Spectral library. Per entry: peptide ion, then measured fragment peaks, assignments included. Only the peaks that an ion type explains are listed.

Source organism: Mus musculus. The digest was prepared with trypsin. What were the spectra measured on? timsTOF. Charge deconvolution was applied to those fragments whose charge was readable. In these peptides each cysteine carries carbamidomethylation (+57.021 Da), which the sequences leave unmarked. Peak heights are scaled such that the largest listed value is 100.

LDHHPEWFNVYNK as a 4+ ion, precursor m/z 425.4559
- 120.081 100 (Imm-F)
- 129.102 90 (y1-H2O)
- 130.086 24 (y1-NH3)
- 131.081 6 (y2²⁺)
- 136.076 68 (Imm-Y)
- 147.113 44 (y1)
- 159.092 28 (Imm-W)
- 201.124 12 (a2)
- 229.118 6 (b2)
- 244.130 14 (y2-NH3)
- 366.178 9 (b3)
- 458.208 13 (b7²⁺)
- 475.244 11 (a4)
- 503.237 19 (b4)
- 531.747 7 (b8²⁺)
- 729.336 19 (b6)
- 887.420 5 (a7)
- 915.416 10 (b7)
P(correct): 99%

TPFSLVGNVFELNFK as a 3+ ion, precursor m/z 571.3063
- 120.081 100 (Imm-F)
- 129.102 13 (y1-H2O)
- 130.086 5 (y1-NH3)
- 147.113 11 (y1)
- 171.112 5 (a2)
- 172.071 10 (internal GN)
- 173.128 4 (internal SL-CO)
- 199.107 6 (b2)
- 200.139 5 (internal LN-CO)
- 201.123 6 (internal SL)
- 217.134 5 (internal PF-CO)
- 228.134 10 (internal LN)
- 245.127 4 (internal PF)
- 249.123 10 (internal FE-CO)
- 271.140 4 (internal VGN)
- 277.118 18 (internal FE)
- 294.181 21 (y2)
- 314.149 5 (internal PFS-H2O)
- 332.161 6 (internal PFS)
- 339.166 7 (internal ELN-H2O)
- 346.176 5 (b3)
- 357.176 7 (internal ELN)
- 390.205 4 (y6-H2O²⁺)
- 391.198 11 (y3-NH3)
- 408.224 20 (y3)
- 415.198 6 (b4-H2O)
- 433.209 6 (b4)
- 445.246 7 (internal PFSL)
- 518.297 7 (a5)
- 521.308 32 (y4)
- 528.281 19 (b5-H2O)
- 544.312 5 (internal PFSLV)
- 546.293 19 (b5)
- 617.366 4 (a6)
- 627.351 8 (b6-H2O)
- 632.340 11 (y5-H2O)
- 645.360 17 (b6)
- 650.350 47 (y5)
- 684.371 7 (b7-H2O)
- 702.379 8 (b7)
- 797.417 68 (y6)
- 816.425 17 (b8)
- 896.486 7 (y7)
- 915.498 5 (b9)
P(correct): 99%